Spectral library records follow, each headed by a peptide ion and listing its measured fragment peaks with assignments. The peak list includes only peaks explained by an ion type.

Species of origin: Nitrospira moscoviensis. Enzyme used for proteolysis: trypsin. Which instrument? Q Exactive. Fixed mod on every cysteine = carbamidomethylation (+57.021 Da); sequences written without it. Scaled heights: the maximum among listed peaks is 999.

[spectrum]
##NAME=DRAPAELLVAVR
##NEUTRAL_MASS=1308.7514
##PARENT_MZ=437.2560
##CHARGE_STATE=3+
| m/z | intensity | assignment |
| :-: | :-: | :-: |
| 102.055 | 254 | immonium E |
| 143.117 | 749 | int(VA-CO) |
| 171.112 | 350 | int(VA) |
| 175.118 | 601 | y1 |
| 328.190 | 150 | y3-NH3 |
| 343.171 | 162 | b3 |
| 345.222 | 582 | y3 |
| 444.292 | 769 | y4 |
| 511.258 | 320 | b5 |
| 557.373 | 341 | y5 |
| 640.303 | 999 | b6 |
| 753.380 | 340 | b7 |
Confidence: very strong